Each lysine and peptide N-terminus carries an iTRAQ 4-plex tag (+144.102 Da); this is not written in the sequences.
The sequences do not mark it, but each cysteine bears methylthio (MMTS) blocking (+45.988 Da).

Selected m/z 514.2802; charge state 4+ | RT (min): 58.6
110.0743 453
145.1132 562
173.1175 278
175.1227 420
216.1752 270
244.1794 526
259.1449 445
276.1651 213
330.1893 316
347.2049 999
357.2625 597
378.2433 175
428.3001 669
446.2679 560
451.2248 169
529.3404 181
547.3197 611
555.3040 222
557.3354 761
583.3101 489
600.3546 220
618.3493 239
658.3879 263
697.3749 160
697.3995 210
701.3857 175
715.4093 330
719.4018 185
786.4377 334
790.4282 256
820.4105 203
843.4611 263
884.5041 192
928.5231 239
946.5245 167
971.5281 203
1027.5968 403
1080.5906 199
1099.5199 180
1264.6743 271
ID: VIAETGAGQHGVATATVATR - confident, 99%
Calculated mass: 2053.1038 Da
Error: -5.9 ppm
Explained intensity: 68%
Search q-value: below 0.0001
Protein match: Tryptophan synthase beta chain (trpB, B5EK18)
Taxon: Acidithiobacillus ferrooxidans
Residues the ladder does not order: T19-R20
Peaks accounted for: b1 at 244.1794, y2-NH3 at 259.1449, y2 at 276.1651, y3 at 347.2049, b2 at 357.2625, b3 at 428.3001, y4 at 446.2679, y5 at 547.3197, b4 at 557.3354, b11++ at 583.3101, y6-H2O at 600.3546, y6 at 618.3493, b5 at 658.3879, b6-H2O at 697.3995, y7-H2O at 701.3857, b6 at 715.4093, y7 at 719.4018, b7 at 786.4377, y8 at 790.4282, b8 at 843.4611, y10-H2O at 928.5231, y10 at 946.5245, b9 at 971.5281, b12 at 1264.6743

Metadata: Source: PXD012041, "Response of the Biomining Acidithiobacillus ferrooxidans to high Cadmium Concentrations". Sampled organism(s): Acidithiobacillus ferrooxidans ATCC 53993. The peptides result from digestion with trypsin. Instrument: TripleTOF 5600.